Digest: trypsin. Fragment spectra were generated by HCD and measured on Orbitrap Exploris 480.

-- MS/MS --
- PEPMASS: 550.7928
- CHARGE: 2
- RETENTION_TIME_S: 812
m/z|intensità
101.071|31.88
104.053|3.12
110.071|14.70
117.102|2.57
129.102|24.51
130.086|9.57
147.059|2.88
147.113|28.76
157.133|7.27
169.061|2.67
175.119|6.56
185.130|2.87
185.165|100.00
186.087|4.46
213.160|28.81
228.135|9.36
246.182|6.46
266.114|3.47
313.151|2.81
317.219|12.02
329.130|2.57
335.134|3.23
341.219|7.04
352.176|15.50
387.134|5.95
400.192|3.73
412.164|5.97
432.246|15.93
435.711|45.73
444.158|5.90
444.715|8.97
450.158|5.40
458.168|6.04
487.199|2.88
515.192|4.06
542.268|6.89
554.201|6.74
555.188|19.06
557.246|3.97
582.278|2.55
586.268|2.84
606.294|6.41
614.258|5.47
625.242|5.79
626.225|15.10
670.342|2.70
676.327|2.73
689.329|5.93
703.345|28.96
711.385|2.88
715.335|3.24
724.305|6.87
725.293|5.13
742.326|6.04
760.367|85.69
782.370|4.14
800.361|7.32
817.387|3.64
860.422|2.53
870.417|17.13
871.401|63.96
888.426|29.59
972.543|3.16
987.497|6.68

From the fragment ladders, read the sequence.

Charge 2+ and m/z 550.7928 put the neutral mass of the precursor at 1099.571 Da.

The y series goes from the C-terminus, and its starting value is water plus a proton (19.018):
y1 147.113: +128.095 = K
y2 246.182: +99.069 = V
y3 317.219: +71.037 = A
y4 432.246: +115.027 = D
y(n) 606.294: +174.048 = a gap, perhaps A + C, or S + S
y(n) 703.345: +97.051 = P
y(n) 760.367: +57.022 = G
y(n) 888.426: +128.059 = Q
y(n) 987.497: +99.071 = V
Final y -> MH+: 113.08 = L/I

Starting from a proton (1.007), the b series reads from the N-terminus:
b2 213.160: +212.153 = a gap, perhaps L/I + V
b3 341.219: +128.059 = Q

The steps fix LVQGP<gap 174.048>DAVK, where a mass stands for residues that they leave open. Each L may be isoleucine.

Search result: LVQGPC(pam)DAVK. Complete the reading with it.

- C(pam): calculated 174.046, observed 174.048
Peptide mass: 1099.570 Da (calculated).

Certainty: highly likely, 90%
Explained peaks:
101.071  imm(Q)
129.102  y1-H2O
130.086  y1-NH3
147.113  y1
185.165  a2
186.087  internal QG
213.160  b2
228.135  internal VQ
246.182  y2
317.219  y3
329.130  internal GPC(pam)
341.219  b3
352.176  y6^2
387.134  internal PC(pam)D
432.246  y4
435.711  y8-H2O^2
444.158  internal GPC(pam)D
444.715  y8^2
458.168  internal PC(pam)DA
606.294  y5
703.345  y6
760.367  y7
870.417  y8-H2O
871.401  y8-NH3
888.426  y8
987.497  y9